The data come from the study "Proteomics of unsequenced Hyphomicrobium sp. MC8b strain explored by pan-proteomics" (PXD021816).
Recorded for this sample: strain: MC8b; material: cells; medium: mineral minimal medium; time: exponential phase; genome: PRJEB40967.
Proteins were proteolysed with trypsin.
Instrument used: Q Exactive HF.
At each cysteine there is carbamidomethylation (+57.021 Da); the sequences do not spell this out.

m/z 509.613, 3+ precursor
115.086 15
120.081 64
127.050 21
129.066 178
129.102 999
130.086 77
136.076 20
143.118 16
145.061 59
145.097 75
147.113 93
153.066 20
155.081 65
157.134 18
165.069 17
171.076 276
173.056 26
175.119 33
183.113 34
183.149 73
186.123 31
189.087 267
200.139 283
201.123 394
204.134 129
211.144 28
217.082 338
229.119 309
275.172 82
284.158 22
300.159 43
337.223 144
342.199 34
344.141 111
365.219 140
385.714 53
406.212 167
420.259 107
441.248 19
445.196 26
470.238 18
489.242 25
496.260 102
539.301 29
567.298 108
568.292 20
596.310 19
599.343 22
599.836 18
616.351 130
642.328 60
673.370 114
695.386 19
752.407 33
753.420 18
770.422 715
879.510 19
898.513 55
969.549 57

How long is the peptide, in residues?
Peptide length = 15 residues.

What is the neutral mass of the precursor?
Mass (neutral) 1525.817 Da, computed as (m/z − 1.00728) × 3.

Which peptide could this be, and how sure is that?
#1 TDIDIAKPGPIMAGK: 99%

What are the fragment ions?
129.102 is y1-H2O, 770.422 is y8, 217.082 is b2, 189.087 is a2, 406.212 is y4, 365.219 is int(PGPI), 616.351 is y6, 204.134 is y2, 673.370 is y7, 567.298 is int(PGPIMA), 496.260 is b10-NH3++, 147.113 is y1, 275.172 is y3, 130.086 is y1-NH3, 969.549 is y10, 898.513 is y9, 385.714 is y8++, 342.199 is int(IDI), 186.123 is y2-H2O, 445.196 is b4, 441.248 is y9-NH3++

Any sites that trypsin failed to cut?
None.

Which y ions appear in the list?
y1, y2, y3, y4, y6, y7, y8, y9 and y10.

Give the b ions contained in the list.
b2 and b4.

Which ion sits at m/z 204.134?
That's y2 at m/z 204.134, in other words the last 2 residues (GK), charge 1+.